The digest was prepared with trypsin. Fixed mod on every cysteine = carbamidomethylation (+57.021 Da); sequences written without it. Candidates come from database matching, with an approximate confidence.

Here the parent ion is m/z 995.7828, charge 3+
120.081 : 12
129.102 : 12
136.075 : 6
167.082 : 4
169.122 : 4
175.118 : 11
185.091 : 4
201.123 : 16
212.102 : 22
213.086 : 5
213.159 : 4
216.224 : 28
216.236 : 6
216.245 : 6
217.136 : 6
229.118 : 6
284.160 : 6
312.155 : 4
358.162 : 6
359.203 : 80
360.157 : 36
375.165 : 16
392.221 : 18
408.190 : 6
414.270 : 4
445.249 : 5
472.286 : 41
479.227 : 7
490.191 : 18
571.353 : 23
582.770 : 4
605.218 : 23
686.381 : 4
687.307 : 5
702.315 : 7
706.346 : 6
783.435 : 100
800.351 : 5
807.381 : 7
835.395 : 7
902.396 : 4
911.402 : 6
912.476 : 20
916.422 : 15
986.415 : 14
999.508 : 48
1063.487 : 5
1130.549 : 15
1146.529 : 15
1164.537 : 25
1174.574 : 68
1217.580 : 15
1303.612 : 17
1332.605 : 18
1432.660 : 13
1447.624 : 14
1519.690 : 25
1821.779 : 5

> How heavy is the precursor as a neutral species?
The expression (m/z − 1.00728) × 3 evaluates to 2984.327 Da.

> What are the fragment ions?
y(7) = 783.435, y(3) = 359.203, y(9) = 999.508, y(4) = 472.286, b(10) = 1164.537, y(5) = 571.353, int. PNYDD = 605.218, int. PN = 212.102, y(8) = 912.476, y(12) = 1332.605, int. PNYD = 490.191, y(7)++ = 392.221, int. PNY = 375.165, a(2) = 201.123, b(8) = 916.422, y(11) = 1217.580, b(10)-H2O = 1146.529, y(10) = 1130.549, y(13) = 1447.624, Imm-F = 120.081, y(1) = 175.118, Imm-Y = 136.075, y(16)++ = 911.402, b(2) = 229.118, b(3) = 358.162, int. PD = 213.086, y(16) = 1821.779, b(9) = 1063.487, y(6) = 686.381, y(16)-H2O++ = 902.396, int. PDV = 312.155, b(10)++ = 582.770, int. PS = 185.091, int. VL = 213.159, int. PS-H2O = 167.082

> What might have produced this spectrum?
#1 DLEKDTVDFTPNYDDSMSEPDVLPSR [0.99]

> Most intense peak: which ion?
The peak at m/z 783.435 is assigned to y(7), which represents the last 7 residues (PDVLPSR), charge 1+.